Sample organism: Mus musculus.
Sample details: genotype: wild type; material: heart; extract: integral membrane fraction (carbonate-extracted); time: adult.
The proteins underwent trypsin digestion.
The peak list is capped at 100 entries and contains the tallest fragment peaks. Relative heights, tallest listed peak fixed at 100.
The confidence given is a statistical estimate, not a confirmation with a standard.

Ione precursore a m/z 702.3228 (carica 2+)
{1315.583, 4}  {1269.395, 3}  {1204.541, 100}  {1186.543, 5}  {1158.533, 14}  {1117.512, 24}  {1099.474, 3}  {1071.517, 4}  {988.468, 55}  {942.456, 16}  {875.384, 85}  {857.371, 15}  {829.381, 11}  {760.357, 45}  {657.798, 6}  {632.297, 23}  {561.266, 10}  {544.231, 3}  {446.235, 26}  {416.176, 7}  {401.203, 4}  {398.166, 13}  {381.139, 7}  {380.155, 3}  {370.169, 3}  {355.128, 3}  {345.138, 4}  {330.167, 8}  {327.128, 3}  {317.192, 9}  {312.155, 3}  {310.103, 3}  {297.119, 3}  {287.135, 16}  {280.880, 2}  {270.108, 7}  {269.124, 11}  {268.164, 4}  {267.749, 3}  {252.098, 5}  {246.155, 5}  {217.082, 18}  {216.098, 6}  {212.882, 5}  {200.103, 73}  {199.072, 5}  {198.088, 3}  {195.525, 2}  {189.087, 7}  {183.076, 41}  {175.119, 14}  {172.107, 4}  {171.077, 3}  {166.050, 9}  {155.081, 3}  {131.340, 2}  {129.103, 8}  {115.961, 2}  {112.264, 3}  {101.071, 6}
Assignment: AQSELS[+27.9949]GAADEAAR
ID confidence: 90%
Molecular formula: C55H90N18O25; Precursor error: -1.0 ppm; Intensity explained: 83%; Cleavages seen: 11 of 13; Source protein: ATP synthase F(1) complex subunit delta, mitochondrial (Atp5f1d, Q9D3D9); Neutral mass: 1402.631 Da; Residues whose order the peaks leave open: A1-Q2, G7-A8
Labelled peaks: 101.071 is Q immonium, 172.107 is a(2), 175.119 is y(1), 183.076 is b(2)-NH3, 189.087 is int. SE-CO, 198.088 is int. QS-H2O, 199.072 is int. SE-H2O, 200.103 is b(2), 216.098 is int. QS, 217.082 is int. SE, 246.155 is y(2), 269.124 is b(3)-H2O, 270.108 is b(3)-NH3, 287.135 is b(3), 312.155 is int. SEL-H2O, 317.192 is y(3), 327.128 is int. QSE-H2O, 330.167 is int. SEL, 345.138 is int. QSE, 398.166 is b(4)-H2O, 416.176 is b(4), 446.235 is y(4), 544.231 is y(5)-NH3, 561.266 is y(5), 632.297 is y(6), 657.798 is y(13)-H2O++, 760.357 is y(8), 857.371 is y(9)-H2O, 875.384 is y(9), 988.468 is y(10), 1117.512 is y(11), 1204.541 is y(12), 1315.583 is y(13)-NH3